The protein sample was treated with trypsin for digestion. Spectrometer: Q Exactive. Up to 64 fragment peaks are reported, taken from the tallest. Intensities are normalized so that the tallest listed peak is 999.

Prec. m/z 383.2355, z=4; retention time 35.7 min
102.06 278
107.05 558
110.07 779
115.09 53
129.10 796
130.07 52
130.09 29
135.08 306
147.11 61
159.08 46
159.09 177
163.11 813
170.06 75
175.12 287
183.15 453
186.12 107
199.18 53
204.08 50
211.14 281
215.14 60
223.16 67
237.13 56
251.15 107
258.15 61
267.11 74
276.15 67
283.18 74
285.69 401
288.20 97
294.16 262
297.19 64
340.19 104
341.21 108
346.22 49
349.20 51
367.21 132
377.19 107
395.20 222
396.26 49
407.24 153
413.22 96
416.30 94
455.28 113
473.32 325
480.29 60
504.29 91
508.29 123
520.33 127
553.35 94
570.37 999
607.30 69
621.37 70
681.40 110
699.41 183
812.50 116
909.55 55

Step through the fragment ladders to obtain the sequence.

The precursor's neutral mass is 1528.913 Da, given m/z 383.2355 and charge 4+.

y ions read from the C-terminal end; the starting point is water plus a proton (19.018):
y1 175.12: +156.10 = R
y2 288.20: +113.08 = L/I
y3 416.30: +128.10 = K
y4 473.32: +57.02 = G
y5 570.37: +97.05 = P
y6 699.41: +129.04 = E
y7 812.50: +113.09 = L/I
y8 909.55: +97.05 = P
Going from the last y ion to the whole peptide (MH+): 620.37 = unidentified residues

b ions, from the N-terminus, starting at a proton (1.007):
b2 159.08: +158.07 = a mass that would fit A + S, or G + T
b3 258.15: +99.07 = V
b4 395.20: +137.05 = H
b5 508.29: +113.09 = L/I
b6 621.37: +113.08 = L/I

Partial sequence: {158.07}VHLLPLEPGKLR. Read L as L or I.

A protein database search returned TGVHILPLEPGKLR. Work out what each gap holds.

158.07 Da is TG, whose residues add up to 158.069.
The peptide's calculated mass is 1528.909 Da.

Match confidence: 99%
Ions assigned:
102.06  Imm-E
110.07  Imm-H
159.08  b2
175.12  y1
183.15  internal LP-CO
186.12  internal GK
211.14  internal LP
223.16  internal HI-CO
237.13  internal VH
251.15  internal HI
258.15  b3
283.18  internal PGK
285.69  y5^2
288.20  y2
294.16  internal GVH
340.19  internal PLE
341.21  y6-H2O^2
367.21  a4
377.19  b4-H2O
395.20  b4
396.26  internal PGKL
407.24  internal GVHI
416.30  y3
455.28  y8^2
473.32  y4
480.29  a5
508.29  b5
553.35  y5-NH3
570.37  y5
621.37  b6
681.40  y6-H2O
699.41  y6
812.50  y7
909.55  y8